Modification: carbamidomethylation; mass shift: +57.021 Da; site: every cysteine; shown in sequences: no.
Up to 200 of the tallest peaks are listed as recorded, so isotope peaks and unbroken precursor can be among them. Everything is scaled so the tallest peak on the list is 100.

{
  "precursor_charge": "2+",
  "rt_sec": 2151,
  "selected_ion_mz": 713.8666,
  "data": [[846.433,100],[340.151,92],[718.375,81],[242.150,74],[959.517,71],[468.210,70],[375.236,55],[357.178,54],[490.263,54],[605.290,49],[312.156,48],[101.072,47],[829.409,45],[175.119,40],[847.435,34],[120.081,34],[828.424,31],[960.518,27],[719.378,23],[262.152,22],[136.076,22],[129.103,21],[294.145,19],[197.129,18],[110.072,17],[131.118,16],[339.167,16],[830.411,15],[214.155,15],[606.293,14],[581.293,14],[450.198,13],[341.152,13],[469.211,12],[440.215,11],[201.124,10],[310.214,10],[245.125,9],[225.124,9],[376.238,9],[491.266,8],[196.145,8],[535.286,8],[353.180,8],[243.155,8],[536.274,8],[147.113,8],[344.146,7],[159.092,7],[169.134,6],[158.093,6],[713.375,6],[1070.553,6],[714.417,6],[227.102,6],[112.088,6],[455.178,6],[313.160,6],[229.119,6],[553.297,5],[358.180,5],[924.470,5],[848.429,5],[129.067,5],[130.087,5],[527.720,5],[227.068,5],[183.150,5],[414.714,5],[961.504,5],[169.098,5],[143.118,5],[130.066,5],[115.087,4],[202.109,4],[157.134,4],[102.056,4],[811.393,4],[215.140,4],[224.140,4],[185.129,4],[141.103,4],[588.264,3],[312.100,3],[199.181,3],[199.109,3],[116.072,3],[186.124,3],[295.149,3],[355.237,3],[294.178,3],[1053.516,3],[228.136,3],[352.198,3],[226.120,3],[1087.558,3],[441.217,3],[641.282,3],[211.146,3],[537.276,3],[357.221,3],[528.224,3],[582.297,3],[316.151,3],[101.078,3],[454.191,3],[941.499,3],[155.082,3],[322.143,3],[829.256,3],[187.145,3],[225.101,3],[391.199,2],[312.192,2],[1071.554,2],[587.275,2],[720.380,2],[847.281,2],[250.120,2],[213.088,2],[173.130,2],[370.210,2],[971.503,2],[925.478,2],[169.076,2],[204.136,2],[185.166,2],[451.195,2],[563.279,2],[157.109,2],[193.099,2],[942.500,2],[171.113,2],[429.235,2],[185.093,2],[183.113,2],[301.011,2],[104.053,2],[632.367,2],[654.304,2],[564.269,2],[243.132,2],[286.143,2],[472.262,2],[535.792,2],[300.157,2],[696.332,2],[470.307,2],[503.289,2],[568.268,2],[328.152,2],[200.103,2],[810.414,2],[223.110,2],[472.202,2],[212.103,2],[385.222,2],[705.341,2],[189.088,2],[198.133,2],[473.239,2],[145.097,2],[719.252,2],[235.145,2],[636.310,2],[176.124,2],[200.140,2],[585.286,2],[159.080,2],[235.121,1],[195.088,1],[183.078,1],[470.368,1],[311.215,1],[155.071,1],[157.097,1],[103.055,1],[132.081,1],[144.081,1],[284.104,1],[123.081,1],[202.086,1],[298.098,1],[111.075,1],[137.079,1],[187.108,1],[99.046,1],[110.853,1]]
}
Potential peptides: {"(-17.03)-QDLQIQLDDLSR": 0.99}
Mods: cyclisation to pyroglutamate on the N-terminus; Molecular formula: C60H99N17O23; Calculated mass: 1425.7100 Da; Explained intensity: 72%; Backbone bonds with an ion: 10 of 11; From protein: Putative Murein lipoprotein (Modular protein) (NITMOv2_2049, A0A0K2GBY7); Observed mass: 1425.719 Da
Peaks accounted for: 101.072 = immonium Q, 112.088 = immonium R-17, 157.109 = y1-18, 158.093 = y1-17, 173.130 = internal LS-28, 175.119 = y1, 176.124 = y1 iso1, 183.113 = internal LS-18, 201.124 = internal LS, 214.155 = internal LQ-28, 227.068 = b2, 229.119 = internal DL, 242.150 = internal LQ, 243.155 = internal LQ iso1, 245.125 = y2-17, 262.152 = y2, 312.156 = a3, 313.160 = a3 iso1, 316.151 = internal DLS, 322.143 = b3-18, 340.151 = b3, 341.152 = b3 iso1, 344.146 = internal LDD, 355.237 = internal LQI, 357.178 = internal DLQ, 357.221 = y3-18, 358.180 = internal DLQ iso1, 370.210 = internal QIQ, 375.236 = y3, 376.238 = y3 iso1, 414.714 = y7-18(2+), 440.215 = a4, 441.217 = a4 iso1, 450.198 = b4-18, 468.210 = b4, 469.211 = b4 iso1, 472.202 = internal QLDD, 473.239 = y4-17, 490.263 = y4, 491.266 = y4 iso1, 535.286 = y9-18(2+), 535.792 = y9-18(2+) iso1, 553.297 = a5, 563.279 = b5-18, 564.269 = b5-17, 581.293 = b5, 582.297 = b5 iso1, 587.275 = y5-18, 588.264 = y5-17, 605.290 = y5, 606.293 = y5 iso1, 718.375 = y6, 719.378 = y6 iso1, 720.380 = y6 iso2, 828.424 = y7-18, 829.409 = y7-17, 830.411 = y7-17 iso1, 846.433 = y7, 847.435 = y7 iso1, 941.499 = y8-18, 942.500 = y8-18 iso1, 959.517 = y8, 960.518 = y8 iso1, 1070.553 = y9-17, 1071.554 = y9-17 iso1

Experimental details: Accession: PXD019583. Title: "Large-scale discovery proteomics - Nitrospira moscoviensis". Species sampled: Nitrospira moscoviensis. Experimental condition: strain: M-1; genome: NZ_CP011801.1; material: cells; medium: NOB mineral salts medium with nitrite; setting: membrane bioreactor, steady state; extract: membrane protein fraction (DDM solubilised). enzyme=trypsin. For these measurements the instrument was Q Exactive.